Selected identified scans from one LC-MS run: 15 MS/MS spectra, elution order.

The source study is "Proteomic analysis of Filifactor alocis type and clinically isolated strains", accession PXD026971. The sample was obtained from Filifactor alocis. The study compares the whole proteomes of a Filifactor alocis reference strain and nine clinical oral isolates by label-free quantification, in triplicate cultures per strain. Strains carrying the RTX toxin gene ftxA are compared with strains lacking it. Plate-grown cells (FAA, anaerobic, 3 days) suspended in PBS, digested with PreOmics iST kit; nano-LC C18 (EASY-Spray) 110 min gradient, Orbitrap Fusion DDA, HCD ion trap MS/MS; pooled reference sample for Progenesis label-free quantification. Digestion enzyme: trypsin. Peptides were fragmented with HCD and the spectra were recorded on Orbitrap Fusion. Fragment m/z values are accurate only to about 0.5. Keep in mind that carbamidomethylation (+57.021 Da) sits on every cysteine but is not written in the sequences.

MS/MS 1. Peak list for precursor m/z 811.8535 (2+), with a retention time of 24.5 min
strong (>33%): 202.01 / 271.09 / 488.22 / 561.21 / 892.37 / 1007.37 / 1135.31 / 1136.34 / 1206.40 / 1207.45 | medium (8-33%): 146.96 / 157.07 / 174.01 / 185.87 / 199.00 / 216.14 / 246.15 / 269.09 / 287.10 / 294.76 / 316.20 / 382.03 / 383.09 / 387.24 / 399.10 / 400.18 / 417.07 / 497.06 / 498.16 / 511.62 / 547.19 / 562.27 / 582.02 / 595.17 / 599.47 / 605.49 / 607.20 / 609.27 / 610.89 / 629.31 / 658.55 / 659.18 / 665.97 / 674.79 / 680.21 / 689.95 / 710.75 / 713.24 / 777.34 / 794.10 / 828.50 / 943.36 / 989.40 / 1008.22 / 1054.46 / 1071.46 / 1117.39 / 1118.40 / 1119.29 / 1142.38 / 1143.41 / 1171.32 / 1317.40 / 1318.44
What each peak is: {"146.96": "y1+", "246.15": "y2+", "561.21": "y5+", "777.34": "y7+", "892.37": "y8+", "1007.37": "y9+", "1135.31": "y10+", "1206.40": "y11+", "202.01": "b2+", "417.07": "b4+", "488.22": "b5+", "989.40": "y9-H2O+", "1117.39": "y10-H2O+", "1118.40": "y10-NH3+", "271.09": "b3-H2O+", "399.10": "b4-H2O+", "713.24": "b7-H2O+", "1142.38": "b11-NH3+", "174.01": "a2+", "562.27": "y5+ isotope", "1008.22": "y9+ isotope", "1136.34": "y10+ isotope", "1207.45": "y11+ isotope"}
Call: NSSQAQDDSEPM(ox)AVK (very high, 99%)
Molecular formula: C63H103N19O29S | Error: +2.1 ppm | Source protein: FtsK/SpoIIIE family protein (HMPREF0389_00050, D6GR46) | Residues: 343-357

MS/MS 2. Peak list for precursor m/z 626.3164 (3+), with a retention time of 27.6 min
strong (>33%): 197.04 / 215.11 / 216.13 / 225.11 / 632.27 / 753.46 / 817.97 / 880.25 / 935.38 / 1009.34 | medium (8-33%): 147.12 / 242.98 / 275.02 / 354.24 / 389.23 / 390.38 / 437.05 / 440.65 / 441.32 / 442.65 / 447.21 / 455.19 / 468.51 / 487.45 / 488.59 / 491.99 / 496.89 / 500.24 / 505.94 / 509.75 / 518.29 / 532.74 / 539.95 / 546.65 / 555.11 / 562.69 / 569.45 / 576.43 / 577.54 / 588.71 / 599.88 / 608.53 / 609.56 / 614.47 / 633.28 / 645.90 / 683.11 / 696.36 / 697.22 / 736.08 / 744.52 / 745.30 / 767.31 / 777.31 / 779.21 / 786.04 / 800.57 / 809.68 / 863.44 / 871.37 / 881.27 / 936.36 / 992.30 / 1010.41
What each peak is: {"147.12": "y1+", "275.02": "y2+", "767.31": "y6+", "935.38": "y8+", "468.51": "y8++", "532.74": "y9++", "588.71": "y10++", "645.90": "y11++", "696.36": "y12++", "753.46": "y13++", "817.97": "y14++", "242.98": "b2+", "225.11": "b2-H2O+", "215.11": "a2+", "936.36": "y8+ isotope"}
Call: ELENTNIKPATDEM(ox)KK (very high, 99%)
Molecular formula: C78H133N21O30S | Error: +1.4 ppm | Source protein: Poly(3-hydroxyalkanoate) polymerase subunit PhaE (phaE, D6GU10) | Residues: 130-145

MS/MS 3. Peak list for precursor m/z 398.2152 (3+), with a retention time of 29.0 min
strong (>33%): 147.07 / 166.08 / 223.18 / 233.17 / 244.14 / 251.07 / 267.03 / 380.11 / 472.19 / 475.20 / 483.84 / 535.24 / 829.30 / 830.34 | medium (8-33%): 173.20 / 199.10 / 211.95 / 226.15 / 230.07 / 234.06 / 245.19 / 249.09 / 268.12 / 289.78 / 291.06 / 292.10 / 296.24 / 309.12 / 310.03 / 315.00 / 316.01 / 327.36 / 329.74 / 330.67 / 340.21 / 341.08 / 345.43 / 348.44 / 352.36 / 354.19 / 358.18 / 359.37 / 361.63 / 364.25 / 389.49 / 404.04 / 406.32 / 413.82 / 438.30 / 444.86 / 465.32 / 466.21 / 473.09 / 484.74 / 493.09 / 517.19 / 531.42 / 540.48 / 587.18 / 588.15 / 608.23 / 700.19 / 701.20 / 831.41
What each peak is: {"147.07": "y1+", "244.14": "y2+", "358.18": "y3+", "472.19": "y4+", "587.18": "y5+", "700.19": "y6+", "829.30": "y7+", "483.84": "y8++", "540.48": "y9++", "364.25": "b3+", "361.63": "b6++", "341.08": "y3-NH3+", "466.21": "b8-H2O++", "199.10": "a2+", "475.20": "b8++ or b4-H2O+", "588.15": "y5+ isotope", "701.20": "y6+ isotope"}
Call: LLHEIDNNPK (very high, 99%)
Molecular formula: C52H85N15O17 | Error: -0.9 ppm | Source protein: Uncharacterized protein (HMPREF0389_00414, D6GS58) | Residues: 202-211

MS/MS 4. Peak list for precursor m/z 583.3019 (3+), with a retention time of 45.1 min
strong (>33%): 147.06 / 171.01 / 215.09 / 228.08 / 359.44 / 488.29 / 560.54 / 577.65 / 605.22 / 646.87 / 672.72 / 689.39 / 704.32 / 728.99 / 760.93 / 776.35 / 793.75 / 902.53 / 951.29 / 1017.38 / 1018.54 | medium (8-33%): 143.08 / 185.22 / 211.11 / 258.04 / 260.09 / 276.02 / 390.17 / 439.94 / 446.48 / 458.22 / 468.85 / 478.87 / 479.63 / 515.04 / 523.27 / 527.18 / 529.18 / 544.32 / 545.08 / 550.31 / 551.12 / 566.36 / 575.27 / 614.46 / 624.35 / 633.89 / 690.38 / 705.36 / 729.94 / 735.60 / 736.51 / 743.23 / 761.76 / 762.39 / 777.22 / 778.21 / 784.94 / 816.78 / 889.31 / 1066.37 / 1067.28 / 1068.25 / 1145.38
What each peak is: {"147.06": "y1+", "260.09": "y2+", "359.44": "y3+", "488.29": "y4+", "689.39": "y6+", "902.53": "y8+", "1017.38": "y9+", "646.87": "y11++", "704.32": "y12++", "760.93": "y13++", "550.31": "y14+++", "228.08": "b2+", "211.11": "b2-NH3+", "575.27": "y5+ or a5+", "577.65": "precursor-H2O+++", "690.38": "y6+ isotope", "1018.54": "y9+ isotope"}
Call: VQLDM(ox)KDNVNSEVIK (very high, 99%)
Molecular formula: C73H126N20O27S | Error: +1.0 ppm | Source protein: Cell division protein FtsZ (ftsZ, D6GRV7) | Residues: 2-16

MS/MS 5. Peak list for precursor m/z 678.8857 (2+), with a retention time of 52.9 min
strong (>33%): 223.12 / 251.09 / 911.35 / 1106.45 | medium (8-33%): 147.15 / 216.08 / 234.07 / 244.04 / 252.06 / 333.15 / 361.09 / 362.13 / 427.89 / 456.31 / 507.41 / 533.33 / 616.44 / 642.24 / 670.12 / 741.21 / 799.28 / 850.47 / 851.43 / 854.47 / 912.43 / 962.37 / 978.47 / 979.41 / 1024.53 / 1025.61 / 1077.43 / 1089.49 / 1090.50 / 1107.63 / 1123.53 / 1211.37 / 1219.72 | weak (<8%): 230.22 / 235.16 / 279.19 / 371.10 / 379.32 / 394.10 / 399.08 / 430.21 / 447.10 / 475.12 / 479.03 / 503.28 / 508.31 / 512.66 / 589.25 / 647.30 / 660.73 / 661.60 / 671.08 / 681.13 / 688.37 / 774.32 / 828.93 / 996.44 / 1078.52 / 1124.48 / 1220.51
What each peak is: {"147.15": "y1+", "234.07": "y2+", "333.15": "y3+", "503.28": "y5+", "616.44": "y6+", "850.47": "y8+", "978.47": "y10+", "1106.45": "y11+", "1219.72": "y12+", "251.09": "b2+", "379.32": "b3+", "741.21": "b7+", "371.10": "b7++", "854.47": "b8+", "427.89": "b8++", "911.35": "b9+", "456.31": "b9++", "1024.53": "b10+", "512.66": "b10++", "1123.53": "b11+", "216.08": "y2-H2O+", "1089.49": "y11-NH3+", "361.09": "b3-H2O+", "223.12": "a2+", "642.24": "a6+", "996.44": "a10+", "912.43": "b9+ isotope", "979.41": "y10+ isotope", "1025.61": "b10+ isotope", "1090.50": "y11-NH3+ isotope", "1107.63": "y11+ isotope", "1124.48": "b11+ isotope"}
Call: HLQGAYALGIVSK (very high, 99%)
Molecular formula: C62H101N17O17 | Error: +0.5 ppm | Source protein: Glutamine--fructose-6-phosphate aminotransferase [isomerizing] (glmS, D6GSZ2) | Residues: 151-163

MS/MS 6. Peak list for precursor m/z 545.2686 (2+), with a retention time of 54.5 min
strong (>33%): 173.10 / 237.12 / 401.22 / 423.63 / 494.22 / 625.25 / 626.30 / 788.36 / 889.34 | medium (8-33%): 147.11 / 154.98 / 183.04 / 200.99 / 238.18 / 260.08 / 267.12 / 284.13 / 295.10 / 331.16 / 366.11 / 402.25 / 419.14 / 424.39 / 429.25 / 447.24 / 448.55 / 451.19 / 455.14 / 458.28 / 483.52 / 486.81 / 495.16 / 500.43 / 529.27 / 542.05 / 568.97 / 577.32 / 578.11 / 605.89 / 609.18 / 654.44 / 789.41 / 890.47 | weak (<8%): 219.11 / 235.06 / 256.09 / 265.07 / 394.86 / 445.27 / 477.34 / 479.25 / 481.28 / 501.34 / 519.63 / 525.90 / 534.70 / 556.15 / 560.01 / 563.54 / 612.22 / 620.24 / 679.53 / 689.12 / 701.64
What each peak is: {"147.11": "y1+", "260.08": "y2+", "331.16": "y3+", "494.22": "y4+", "625.25": "y5+", "788.36": "y6+", "394.86": "y6++", "889.34": "y7+", "445.27": "y7++", "200.99": "b2+", "477.34": "y4-NH3+", "183.04": "b2-H2O+", "284.13": "b3-H2O+", "578.11": "b5-H2O+", "173.10": "a2+", "495.16": "y4+ isotope", "626.30": "y5+ isotope", "789.41": "y6+ isotope", "890.47": "y7+ isotope"}
Call: EATYMYAIK (very high, 99%)
Molecular formula: C50H76N10O15S | Error: +1.3 ppm | Source protein: Glutamate dehydrogenase (gluD, D6GU59) | Residues: 403-411

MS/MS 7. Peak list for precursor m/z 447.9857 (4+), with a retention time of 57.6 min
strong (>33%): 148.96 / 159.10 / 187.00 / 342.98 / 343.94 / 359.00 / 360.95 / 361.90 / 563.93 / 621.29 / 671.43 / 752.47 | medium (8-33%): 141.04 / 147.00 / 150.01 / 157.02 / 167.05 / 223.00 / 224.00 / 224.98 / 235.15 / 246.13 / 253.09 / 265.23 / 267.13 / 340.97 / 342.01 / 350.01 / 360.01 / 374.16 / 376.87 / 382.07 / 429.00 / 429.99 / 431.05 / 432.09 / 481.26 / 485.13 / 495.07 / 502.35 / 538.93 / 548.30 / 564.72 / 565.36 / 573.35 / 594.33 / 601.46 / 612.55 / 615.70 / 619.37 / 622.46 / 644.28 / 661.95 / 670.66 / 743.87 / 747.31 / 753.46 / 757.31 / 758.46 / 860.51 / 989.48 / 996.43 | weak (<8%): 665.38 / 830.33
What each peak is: {"147.00": "y1+", "246.13": "y2+", "359.00": "y3+", "619.37": "y5+", "747.31": "y6+", "374.16": "y6++", "860.51": "y7+", "989.48": "y8+", "495.07": "y8++", "563.93": "y9++", "621.29": "y10++", "670.66": "y11++", "752.47": "y12++", "157.02": "b2+", "431.05": "b4-H2O+ or y7++", "548.30": "b5+ or b14+++"}
Call: VGEYVDHEIKMELVK (very high, 99%)
Molecular formula: C80H129N19O25S | Error: +0.5 ppm | Source protein: Copper amine oxidase domain protein (HMPREF0389_01225, D6GSY8) | Residues: 294-308

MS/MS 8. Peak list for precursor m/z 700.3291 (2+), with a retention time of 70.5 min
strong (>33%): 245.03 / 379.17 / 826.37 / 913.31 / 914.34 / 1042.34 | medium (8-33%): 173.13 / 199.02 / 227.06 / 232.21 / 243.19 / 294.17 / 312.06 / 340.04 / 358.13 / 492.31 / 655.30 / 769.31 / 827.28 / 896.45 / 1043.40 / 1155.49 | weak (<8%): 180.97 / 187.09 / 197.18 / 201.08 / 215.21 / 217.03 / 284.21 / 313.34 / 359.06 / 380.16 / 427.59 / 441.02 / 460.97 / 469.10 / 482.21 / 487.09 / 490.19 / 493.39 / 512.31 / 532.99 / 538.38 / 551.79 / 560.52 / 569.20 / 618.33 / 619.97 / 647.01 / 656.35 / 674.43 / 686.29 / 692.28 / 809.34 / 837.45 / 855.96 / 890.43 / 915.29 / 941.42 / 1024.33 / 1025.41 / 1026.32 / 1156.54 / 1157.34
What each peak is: {"232.21": "y2+", "379.17": "y3+", "492.31": "y4+", "655.30": "y5+", "769.31": "y6+", "826.37": "y7+", "913.31": "y8+", "1042.34": "y9+", "1155.49": "y10+", "245.03": "b2+", "358.13": "b3+", "487.09": "b4+", "809.34": "y7-NH3+", "896.45": "y8-NH3+", "227.06": "b2-H2O+", "340.04": "b3-H2O+", "469.10": "b4-H2O+", "890.43": "b8-H2O+", "217.03": "a2+", "359.06": "b3+ isotope", "380.16": "y3+ isotope", "493.39": "y4+ isotope", "656.35": "y5+ isotope", "827.28": "y7+ isotope", "914.34": "y8+ isotope", "1043.40": "y9+ isotope", "1156.54": "y10+ isotope"}
Call: EDLESGNYLFGR (very high, 99%)
Molecular formula: C61H90N16O22 | Error: +1.5 ppm | Source protein: Peptidase, M20/M25/M40 family (HMPREF0389_01356, D6GTB8) | Residues: 120-131

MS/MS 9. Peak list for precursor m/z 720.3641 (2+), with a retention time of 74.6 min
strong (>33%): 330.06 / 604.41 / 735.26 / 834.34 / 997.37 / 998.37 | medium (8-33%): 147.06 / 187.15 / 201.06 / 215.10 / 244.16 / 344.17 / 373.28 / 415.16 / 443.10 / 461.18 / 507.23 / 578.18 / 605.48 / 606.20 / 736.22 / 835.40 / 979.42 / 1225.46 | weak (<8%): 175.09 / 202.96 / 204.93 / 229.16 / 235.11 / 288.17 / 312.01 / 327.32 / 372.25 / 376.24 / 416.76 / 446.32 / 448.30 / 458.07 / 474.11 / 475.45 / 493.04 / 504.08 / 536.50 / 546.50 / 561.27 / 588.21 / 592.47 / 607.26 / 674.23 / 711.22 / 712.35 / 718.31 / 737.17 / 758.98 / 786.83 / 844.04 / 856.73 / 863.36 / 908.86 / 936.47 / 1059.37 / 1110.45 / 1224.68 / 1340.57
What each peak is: {"175.09": "y1+", "288.17": "y2+", "604.41": "y6+", "735.26": "y7+", "834.34": "y8+", "997.37": "y9+", "1110.45": "y10+", "1225.46": "y11+", "1340.57": "y12+", "215.10": "b2+", "330.06": "b3+", "443.10": "b4+", "606.20": "b5+", "718.31": "y7-NH3+", "979.42": "y9-H2O+", "312.01": "b3-H2O+", "588.21": "b5-H2O+", "187.15": "a2+", "415.16": "a4+", "578.18": "a5+", "711.22": "precursor-H2O++", "605.48": "y6+ isotope", "736.22": "y7+ isotope", "835.40": "y8+ isotope", "998.37": "y9+ isotope"}
Call: VDDIYVMGTSALR (very high, 99%)
Molecular formula: C62H102N16O21S | Error: +0.7 ppm | Source protein: Ppx/GppA phosphatase family protein (HMPREF0389_00580, D6GSM2) | Residues: 71-83

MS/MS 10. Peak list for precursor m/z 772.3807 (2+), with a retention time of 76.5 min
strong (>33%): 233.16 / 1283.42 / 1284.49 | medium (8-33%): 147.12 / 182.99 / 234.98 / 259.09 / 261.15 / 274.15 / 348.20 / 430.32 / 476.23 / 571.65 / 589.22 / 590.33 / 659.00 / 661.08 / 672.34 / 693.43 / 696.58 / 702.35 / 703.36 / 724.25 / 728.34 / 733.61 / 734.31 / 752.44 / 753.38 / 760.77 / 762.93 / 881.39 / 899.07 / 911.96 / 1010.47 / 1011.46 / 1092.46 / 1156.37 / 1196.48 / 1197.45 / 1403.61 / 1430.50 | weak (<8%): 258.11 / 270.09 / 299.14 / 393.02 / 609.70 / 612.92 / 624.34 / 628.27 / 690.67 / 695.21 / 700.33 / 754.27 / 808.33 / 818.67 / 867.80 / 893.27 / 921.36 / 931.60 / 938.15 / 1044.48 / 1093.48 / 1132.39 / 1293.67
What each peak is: {"147.12": "y1+", "476.23": "y4+", "589.22": "y5+", "752.44": "y6+", "881.39": "y7+", "1010.47": "y8+", "1196.48": "y10+", "1283.42": "y11+", "1430.50": "y12+", "261.15": "b2+", "348.20": "b3+", "734.31": "y6-H2O+", "233.16": "a2+", "1011.46": "y8+ isotope"}
Call: IFSGEEEYLESLK (very high, 99%)
Molecular formula: C70H106N14O25 | Error: +1.0 ppm | Source protein: Membrane fusion protein (HMPREF0389_01069, D6GQU4) | Residues: 156-168

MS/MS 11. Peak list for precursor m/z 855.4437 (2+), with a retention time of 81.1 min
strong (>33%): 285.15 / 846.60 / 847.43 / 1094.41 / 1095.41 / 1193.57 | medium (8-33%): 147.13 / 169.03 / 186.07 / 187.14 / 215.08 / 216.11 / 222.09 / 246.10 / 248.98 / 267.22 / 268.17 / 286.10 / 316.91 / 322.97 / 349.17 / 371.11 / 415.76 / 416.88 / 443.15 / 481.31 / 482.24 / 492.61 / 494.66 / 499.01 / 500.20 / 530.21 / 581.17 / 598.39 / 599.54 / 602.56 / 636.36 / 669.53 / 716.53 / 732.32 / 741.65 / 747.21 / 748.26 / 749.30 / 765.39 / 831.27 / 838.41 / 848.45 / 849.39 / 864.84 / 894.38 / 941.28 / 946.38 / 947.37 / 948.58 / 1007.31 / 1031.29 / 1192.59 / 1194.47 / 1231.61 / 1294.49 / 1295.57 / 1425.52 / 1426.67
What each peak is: {"147.13": "y1+", "246.10": "y2+", "636.36": "y6+", "765.39": "y7+", "894.38": "y8+", "1007.31": "y9+", "1094.41": "y10+", "1193.57": "y11+", "1294.49": "y12+", "1425.52": "y13+", "186.07": "b2+", "285.15": "b3+", "169.03": "b2-NH3+", "267.22": "b3-H2O+", "499.01": "b5-H2O+", "500.20": "b5-NH3+", "598.39": "b6-H2O+", "846.60": "precursor-H2O++", "1095.41": "y10+ isotope", "1194.47": "y11+ isotope", "1295.57": "y12+ isotope", "1426.67": "y13+ isotope"}
Call: QGVMTVSLEEGSFVVK (very high, 99%)
Molecular formula: C75H124N18O25S | Error: +1.3 ppm | Source protein: Copper amine oxidase domain protein (HMPREF0389_01546, D6GTV7) | Residues: 56-71

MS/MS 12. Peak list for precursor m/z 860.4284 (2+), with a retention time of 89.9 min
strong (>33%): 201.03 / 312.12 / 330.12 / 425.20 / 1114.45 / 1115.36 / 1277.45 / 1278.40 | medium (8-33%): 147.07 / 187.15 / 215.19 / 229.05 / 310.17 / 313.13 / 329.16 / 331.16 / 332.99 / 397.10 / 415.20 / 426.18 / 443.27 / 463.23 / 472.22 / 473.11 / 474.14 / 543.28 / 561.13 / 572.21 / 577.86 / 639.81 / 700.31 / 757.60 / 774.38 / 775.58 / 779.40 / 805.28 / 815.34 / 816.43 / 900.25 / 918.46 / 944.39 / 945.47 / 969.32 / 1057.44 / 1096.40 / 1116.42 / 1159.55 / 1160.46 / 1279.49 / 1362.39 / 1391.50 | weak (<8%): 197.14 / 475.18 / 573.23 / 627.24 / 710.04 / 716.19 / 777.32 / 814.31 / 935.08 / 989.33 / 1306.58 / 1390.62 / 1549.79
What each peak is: {"147.07": "y1+", "310.17": "y2+", "473.11": "y3+", "572.21": "y4+", "700.31": "y5+", "815.34": "y6+", "944.39": "y7+", "1057.44": "y8+", "1114.45": "y9+", "1277.45": "y10+", "1390.62": "y11+", "229.05": "b2+", "330.12": "b3+", "443.27": "b4+", "1096.40": "y9-H2O+", "312.12": "b3-H2O+", "425.20": "b4-H2O+", "201.03": "a2+", "415.20": "a4+", "426.18": "b4-H2O+ isotope", "816.43": "y6+ isotope", "945.47": "y7+ isotope", "1115.36": "y9+ isotope", "1278.40": "y10+ isotope"}
Call: DLTIYGIEDQVYYK (very high, 99%)
Molecular formula: C80H118N16O26 | Error: +1.1 ppm | Source protein: Anaerobic ribonucleoside-triphosphate reductase (nrdD, D6GQE0) | Residues: 57-70

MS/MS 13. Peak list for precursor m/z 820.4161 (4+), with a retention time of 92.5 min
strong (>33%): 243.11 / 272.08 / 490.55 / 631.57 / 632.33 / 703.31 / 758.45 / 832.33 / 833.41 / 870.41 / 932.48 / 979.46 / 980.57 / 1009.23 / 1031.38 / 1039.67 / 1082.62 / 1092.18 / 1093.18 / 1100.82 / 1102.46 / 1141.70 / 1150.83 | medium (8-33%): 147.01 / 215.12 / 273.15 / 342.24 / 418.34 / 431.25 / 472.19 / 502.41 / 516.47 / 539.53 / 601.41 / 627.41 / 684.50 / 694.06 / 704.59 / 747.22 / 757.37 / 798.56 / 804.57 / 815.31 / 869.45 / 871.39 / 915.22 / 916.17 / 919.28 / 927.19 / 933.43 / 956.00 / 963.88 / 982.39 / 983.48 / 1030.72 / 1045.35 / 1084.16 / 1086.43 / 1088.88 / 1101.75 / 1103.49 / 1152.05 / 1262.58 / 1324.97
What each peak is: {"147.01": "y1+", "418.34": "y4+", "632.33": "y6+", "703.31": "y7+", "832.33": "y8+", "979.46": "y9+", "1262.58": "y12+", "982.39": "y18++", "1039.67": "y19++", "1088.88": "y20++", "932.48": "b8+", "1031.38": "b9+", "516.47": "b9++", "1102.46": "b10+", "601.41": "b11++", "694.06": "b13++", "1009.23": "b18++", "1100.82": "b20++", "1150.83": "b21++", "815.31": "y8-NH3+", "1092.18": "b20-H2O++", "1141.70": "b21-H2O++", "631.57": "y17+++ or y12++", "833.41": "y8+ isotope", "933.43": "b8+ isotope", "1103.49": "b10+ isotope"}
Call: KYIDLLEGVAVNALGHCYPSVM(ox)EATIEAAK (very high, 99%)
Molecular formula: C145H232N36O46S2 | Error: -0.3 ppm | Source protein: Acetylornithine aminotransferase (argD, D6GTY0) | Residues: 45-74

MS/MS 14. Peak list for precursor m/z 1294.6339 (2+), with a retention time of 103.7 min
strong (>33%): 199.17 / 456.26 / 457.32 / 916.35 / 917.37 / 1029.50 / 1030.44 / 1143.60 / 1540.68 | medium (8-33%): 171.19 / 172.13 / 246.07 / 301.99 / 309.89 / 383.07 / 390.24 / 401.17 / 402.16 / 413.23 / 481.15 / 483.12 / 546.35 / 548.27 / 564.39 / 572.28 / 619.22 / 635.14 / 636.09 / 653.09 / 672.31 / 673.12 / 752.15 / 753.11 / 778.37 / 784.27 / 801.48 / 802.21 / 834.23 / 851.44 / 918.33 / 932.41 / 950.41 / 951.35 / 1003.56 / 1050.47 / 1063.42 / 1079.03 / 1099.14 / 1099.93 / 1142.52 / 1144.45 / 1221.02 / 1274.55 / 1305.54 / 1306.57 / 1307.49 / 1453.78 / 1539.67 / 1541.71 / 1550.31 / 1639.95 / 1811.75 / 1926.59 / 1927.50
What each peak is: {"246.07": "y2+", "456.26": "y4+", "672.31": "y6+", "801.48": "y7+", "916.35": "y8+", "1029.50": "y9+", "1142.52": "y10+", "1305.54": "y11+", "1539.67": "y13+", "199.17": "b2+", "413.23": "b4+", "778.37": "b7+", "950.41": "b9+", "784.27": "y7-NH3+", "932.41": "b9-H2O+", "171.19": "a2+", "635.14": "a6+", "457.32": "y4+ isotope"}
Call: VVVDSYDGDVSFYLLDETDPIVK (very high, 99%)
Molecular formula: C118H178N24O41 | Error: -1.9 ppm | Source protein: UPF0182 protein HMPREF0389_01257 (HMPREF0389_01257, D6GT20) | Residues: 620-642

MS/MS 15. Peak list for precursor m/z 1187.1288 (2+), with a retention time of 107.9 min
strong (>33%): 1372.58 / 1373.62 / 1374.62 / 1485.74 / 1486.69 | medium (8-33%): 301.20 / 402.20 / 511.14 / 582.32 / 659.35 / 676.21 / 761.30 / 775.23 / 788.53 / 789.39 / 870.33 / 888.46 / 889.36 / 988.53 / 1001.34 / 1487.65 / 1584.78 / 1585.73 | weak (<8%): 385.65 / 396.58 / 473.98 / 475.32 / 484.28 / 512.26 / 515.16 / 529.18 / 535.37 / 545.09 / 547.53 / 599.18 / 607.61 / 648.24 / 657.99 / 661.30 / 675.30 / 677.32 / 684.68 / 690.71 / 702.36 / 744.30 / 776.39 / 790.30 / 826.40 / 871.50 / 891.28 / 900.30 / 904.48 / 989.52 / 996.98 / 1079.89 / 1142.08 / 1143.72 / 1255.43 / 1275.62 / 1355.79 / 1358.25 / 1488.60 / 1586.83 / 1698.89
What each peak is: {"675.30": "y5+", "788.53": "y6+", "988.53": "y8+", "1275.62": "y11+", "1372.58": "y12+", "1485.74": "y13+", "1584.78": "y14+", "676.21": "b7+", "789.39": "b8+", "888.46": "b9+", "1001.34": "b10+", "1585.73": "b16+", "1698.89": "b17+", "402.20": "y3-NH3+", "900.30": "y7-NH3+", "511.14": "b6-H2O+", "870.33": "b9-H2O+", "648.24": "a7+", "761.30": "a8+", "677.32": "b7+ isotope", "790.30": "b8+ isotope", "871.50": "b9-H2O+ isotope", "989.52": "y8+ isotope", "1373.62": "y12+ isotope", "1586.83": "b16+ isotope"}
Call: IGGDADFLVLPSSIAELQQLMR (high, 90%)
Molecular formula: C105H173N27O33S | Error: +0.9 ppm | Source protein: UDP-N-acetylenolpyruvoylglucosamine reductase (murB, D6GT21) | Residues: 40-61